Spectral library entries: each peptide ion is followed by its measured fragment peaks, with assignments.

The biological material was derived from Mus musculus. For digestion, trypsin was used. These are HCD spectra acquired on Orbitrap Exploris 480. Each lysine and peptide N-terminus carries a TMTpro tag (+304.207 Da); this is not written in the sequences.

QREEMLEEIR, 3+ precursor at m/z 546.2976
156.1143 | 7
158.0935 | 21 = y(1)-NH3+
175.1202 | 65 = y(1)+
197.1299 | 4
215.1407 | 5 = LE-CO internal
243.1358 | 5 = LE internal
251.1159 | 4
259.0947 | 6 = EE internal
271.1786 | 18 = y(2)-NH3+
288.2052 | 100 = y(2)+
295.1935 | 5 = b(2)++
305.2165 | 6 = intact tag
346.1516 | 4
372.1788 | 5 = LEE internal
382.2119 | 3
410.2396 | 5
417.2489 | 15 = y(3)+
424.2361 | 9 = b(4)++
433.2759 | 11 = b(1)+
450.3040 | 3
489.7575 | 4 = b(5)++
490.2579 | 4 = b(5)++ M+1
532.3013 | 6
572.3510 | 10 = b(2)-NH3+
596.8250 | 7
602.8071 | 5 = y(9)++
610.8217 | 32 = b(7)++
659.3760 | 27 = y(5)+
661.3462 | 13
675.3435 | 37 = b(8)++
701.3954 | 8 = b(3)-NH3+
703.3547 | 3
729.8607 | 15
730.3614 | 18
732.8694 | 9
737.8746 | 12
738.3738 | 44
738.8737 | 77
740.8793 | 33
741.3818 | 35
752.3726 | 4
752.8719 | 5
753.8752 | 10
790.4177 | 24 = y(6)+
830.4377 | 11 = b(4)-NH3+
901.4499 | 4 = y(7)-H2O+
919.4631 | 15 = y(7)+
961.4811 | 5 = b(5)-NH3+
1030.4965 | 4 = y(8)-H2O+
1031.4983 | 5
1048.5055 | 19 = y(8)+
1059.4995 | 5
1060.5000 | 7
1062.5082 | 4
1064.5112 | 3
1066.5184 | 3
1161.5490 | 6
1164.5554 | 5
1167.5674 | 3
1187.5881 | 8 = y(9)-NH3+
1188.5444 | 8
1189.5396 | 17
1191.5463 | 7
1193.5577 | 8
Probability correct: 99%

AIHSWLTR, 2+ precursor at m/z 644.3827
136.0764 | 4
158.0933 | 4 = y(1)-NH3+
159.0928 | 7 = W immonium
175.1200 | 28 = y(1)+
225.0996 | 7
230.1718 | 12
233.1819 | 6
259.1418 | 9 = y(2)-NH3+
274.1206 | 6
276.1687 | 7 = y(2)+
305.2156 | 11 = intact tag
313.7029 | 9
348.2138 | 6 = b(4)-H2O++
348.2589 | 7 = a(1)+
357.2192 | 15 = b(4)++
376.2537 | 20 = b(1)+
389.2529 | 5 = y(3)+
390.3059 | 6
418.3016 | 10
436.2622 | 5
441.2532 | 7 = b(5)-H2O++
450.2595 | 5 = b(5)++
451.3222 | 9
477.3022 | 4
489.3382 | 12 = b(2)+
497.7970 | 4 = b(6)-H2O++
506.8025 | 3 = b(6)++
524.2652 | 4 = IHSW internal
531.3860 | 10
534.3604 | 3
575.3333 | 5 = y(4)+
590.3859 | 3
598.4016 | 4 = a(3)+
612.4106 | 22
626.3989 | 10 = b(3)+
661.4616 | 4
662.3639 | 8 = y(5)+
689.4579 | 5
695.4217 | 3 = b(4)-H2O+
713.4309 | 8 = b(4)+
782.3989 | 6 = y(6)-NH3+
799.4254 | 13 = y(6)+
857.4778 | 3
912.5126 | 6 = y(7)+
983.5477 | 4
984.5506 | 4
1058.5930 | 9
1061.6798 | 5
1062.6760 | 11
1065.6832 | 6
1109.5996 | 5
1112.6083 | 5
1113.6064 | 8
1114.6118 | 11
1115.6157 | 14
1125.6217 | 10
1126.6188 | 43
1127.6189 | 44
1130.6298 | 58
1131.6333 | 70
1132.6372 | 100
1154.6188 | 4
1158.6263 | 4
1160.6310 | 8
Probability correct: 99%

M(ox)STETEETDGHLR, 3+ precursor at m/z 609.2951
125.0717 | 9
136.0767 | 11
140.0715 | 11
143.0824 | 10
153.0668 | 18
158.0934 | 11 = y(1)-NH3+
167.0824 | 8
167.0938 | 8 = GH-CO internal
171.0776 | 8
175.1201 | 53 = y(1)+
180.6329 | 14
185.0933 | 12
195.0778 | 10
195.0891 | 16 = GH internal
203.1040 | 24 = TE-CO internal
213.0884 | 30 = TE-H2O internal
213.1360 | 10 = y(3)++
226.6302 | 17
231.0994 | 21 = TE internal
239.1156 | 8
241.0836 | 9
261.1414 | 11
288.2049 | 18 = y(2)+
297.6677 | 13
302.6597 | 8
305.2158 | 19 = intact tag
311.6649 | 15
360.2590 | 8
388.2543 | 17
405.2019 | 11 = y(7)-H2O++
452.2528 | 66 = b(1)+
475.2865 | 13 = b(2)-CH4SO+
482.2864 | 100 = y(4)+
521.2754 | 11 = b(2)-H2O+
539.2854 | 26 = b(2)+
558.3254 | 12
576.3336 | 14 = b(3)-CH4SO+
589.6214 | 18
597.3148 | 31 = y(5)+
598.3099 | 17
622.3232 | 21 = b(3)-H2O+
640.3330 | 29 = b(3)+
677.3832 | 11
680.3433 | 10
698.3623 | 51 = y(6)+
705.3788 | 21 = b(4)-CH4SO+
769.3771 | 32 = b(4)+
788.4169 | 8
809.3955 | 15 = y(7)-H2O+
827.4048 | 50 = y(7)+
828.4081 | 53 = y(7)+ M+1
852.4163 | 12 = b(5)-H2O+
938.4406 | 12 = y(8)-H2O+
939.4402 | 14
956.4501 | 19 = y(8)+
957.4506 | 24
981.4495 | 12 = b(6)-H2O+
1056.4863 | 9
1057.4937 | 38 = y(9)+
1058.4979 | 40 = y(9)+ M+1
1061.5000 | 18
1062.5026 | 22
1063.5059 | 25
1187.5471 | 11
Probability correct: 99%

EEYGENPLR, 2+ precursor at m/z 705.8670
120.0816 | 16
136.0766 | 7 = Y immonium
136.5393 | 4
158.0936 | 8 = y(1)-NH3+
175.1201 | 53 = y(1)+
183.1505 | 12
187.0725 | 6
211.1453 | 9
225.0999 | 7
226.5583 | 5
230.1720 | 13
233.1821 | 5
248.1956 | 5
271.1787 | 6 = y(2)-NH3+
288.2048 | 4 = y(2)+
304.1641 | 4
305.2165 | 9 = intact tag
325.2253 | 4
350.1365 | 5 = EYG internal
368.2317 | 25 = y(3)-NH3+
385.2585 | 16 = y(3)+
406.2654 | 8 = a(1)+
434.2601 | 9 = b(1)+
451.3228 | 7
482.2750 | 13 = y(4)-NH3+
499.3019 | 25 = y(4)+
549.3832 | 4
563.3036 | 10 = b(2)+
586.3674 | 4
598.3939 | 4
669.2259 | 4
673.8891 | 6
685.3637 | 9 = y(6)+
726.3681 | 7 = b(3)+
726.7500 | 4
742.3521 | 5
783.3906 | 11 = b(4)+
848.4308 | 21 = y(7)+
855.3290 | 4
884.4366 | 5 = a(5)+
912.4347 | 16 = b(5)+
935.5692 | 6
939.4698 | 4
977.4713 | 15 = y(8)+
1026.4774 | 28 = b(6)+
1106.5178 | 5
1181.5645 | 14
1232.5688 | 12
1235.5811 | 8
1236.5743 | 9
1237.5795 | 19
1238.5814 | 20
1248.5939 | 12
1249.5848 | 44
1250.5879 | 60
1250.7327 | 7
1253.5990 | 71
1254.7378 | 5
1255.6058 | 100
1255.7429 | 6
1256.7415 | 8
1282.6001 | 9
1285.6088 | 5
1372.8347 | 8
Probability correct: 99%

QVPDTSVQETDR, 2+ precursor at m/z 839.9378
158.0935 | 6 = y(1)-NH3+
175.1201 | 64 = y(1)+
213.0881 | 4 = PD internal
230.1718 | 14
273.1218 | 5 = y(2)-NH3+
290.1476 | 4 = y(2)+
305.2159 | 8 = intact tag
314.1368 | 5 = PDT internal
318.1247 | 4
361.0854 | 4
362.0885 | 4
374.1693 | 3 = y(3)-NH3+
391.1962 | 19 = y(3)+
405.2806 | 17 = a(1)+
417.1740 | 5
433.2757 | 100 = b(1)+
457.7511 | 4
482.2272 | 6
504.3501 | 17 = a(2)+
520.2397 | 6 = y(4)+
532.3448 | 59 = b(2)+
620.2347 | 7
628.2982 | 6 = PDTSVQ internal
631.2711 | 4 = y(5)-NH3+
648.2993 | 6 = y(5)+
744.4260 | 15 = b(4)+
747.3671 | 5 = y(6)+
757.3409 | 4
817.9241 | 4
830.9319 | 4 = precursor-H2O++
834.4003 | 8 = y(7)+
845.4764 | 4 = b(5)+
891.4222 | 8
917.4385 | 6 = y(8)-H2O+
918.4232 | 3 = y(8)-NH3+
932.5065 | 9 = b(6)+
935.4485 | 100 = y(8)+
973.4159 | 8
1031.5742 | 6 = b(7)+
1033.4508 | 3 = y(9)-NH3+
1050.4769 | 5 = y(9)+
1087.4951 | 4
1103.5048 | 4
1129.5199 | 5 = y(10)-H2O+
1130.5015 | 8 = y(10)-NH3+
1147.5298 | 89 = y(10)+
1246.5979 | 27 = y(11)+
1348.6326 | 4
1349.6365 | 8
1374.6584 | 6
1449.7047 | 14
1479.7222 | 6
1500.7119 | 9
1503.7222 | 5
1504.7179 | 14
1505.7278 | 14
1506.7264 | 18
1516.7338 | 11
1517.7316 | 30
1518.7313 | 46
1521.7421 | 43
1522.7457 | 73
1523.7489 | 98
1550.7363 | 4
Probability correct: 99%